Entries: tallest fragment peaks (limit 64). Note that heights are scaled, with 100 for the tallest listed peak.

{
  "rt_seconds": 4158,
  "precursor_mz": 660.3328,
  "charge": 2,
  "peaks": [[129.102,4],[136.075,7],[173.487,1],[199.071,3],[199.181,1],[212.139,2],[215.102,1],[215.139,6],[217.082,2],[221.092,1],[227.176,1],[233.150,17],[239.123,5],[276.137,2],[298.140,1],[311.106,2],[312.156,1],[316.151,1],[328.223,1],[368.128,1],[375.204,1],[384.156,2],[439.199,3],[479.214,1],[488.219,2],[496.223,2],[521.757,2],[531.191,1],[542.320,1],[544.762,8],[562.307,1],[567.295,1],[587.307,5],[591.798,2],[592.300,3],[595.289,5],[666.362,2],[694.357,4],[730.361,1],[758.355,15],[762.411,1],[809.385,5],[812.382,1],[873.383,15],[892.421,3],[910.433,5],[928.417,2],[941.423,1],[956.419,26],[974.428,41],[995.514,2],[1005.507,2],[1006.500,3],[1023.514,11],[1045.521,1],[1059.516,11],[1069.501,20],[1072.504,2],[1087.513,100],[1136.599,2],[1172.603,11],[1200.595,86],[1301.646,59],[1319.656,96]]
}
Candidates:
1) KM(ox)YGYVDTLLT | 98%
Modified residues: oxidation on M2
Formula: C60H94N12O19S
Calculated monoisotopic mass: 1318.6479 Da
Precursor mass error: +2.4 ppm
Intensity explained: 82%
Cleavages seen: 8 of 10
From protein: General transcription factor 3C polypeptide 3 (GTF3C3, Q9Y5Q9)
Protein positions: 548-558
Protein's organism: Homo sapiens
Neutral mass: 1318.651 Da
Fragment ions:
m/z 233.15: y2
m/z 562.31: y5
m/z 276.14: b2
m/z 439.20: b3
m/z 496.22: b4
m/z 758.36: b6
m/z 873.38: b7
m/z 974.43: b8
m/z 1087.51: b9
m/z 1200.60: b10
m/z 215.14: y2-18
m/z 328.22: y3-18
m/z 212.14: b2-64
m/z 375.20: b3-64
m/z 595.29: b5-64
m/z 694.36: b6-64
m/z 809.39: b7-64
m/z 910.43: b8-64
m/z 956.42: b8-18
m/z 1023.51: b9-64
m/z 1069.50: b9-18
m/z 1136.60: b10-64
m/z 591.80: b10-18^2
m/z 730.36: a6
m/z 1059.52: a9
m/z 1172.60: a10
m/z 1319.66: parent
m/z 199.07: int(DT-18)
m/z 199.18: int(LL-28)
m/z 215.10: int(VD)
m/z 217.08: int(DT)
m/z 221.09: int(YG)
m/z 227.18: int(LL)
m/z 298.14: int(VDT-18)
m/z 311.11: int(M(ox)Y)
m/z 316.15: int(VDT)
m/z 368.13: int(M(ox)YG)
m/z 384.16: int(YGY)
m/z 479.21: int(YVDT)
m/z 531.19: int(M(ox)YGY)
m/z 136.08: imm Y

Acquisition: Material from Homo sapiens was analysed. Conditions of this sample: run type: fraction series; strain: SK-N-MC expressing HLA-A*02:01; material: cells; health: Ewing sarcoma; treatment: untreated; extract: HLA class I peptides (bb7.2 immunoprecipitation); fraction: 6. Measurement was carried out with no protease digestion. Instrument for these spectra: Orbitrap Fusion.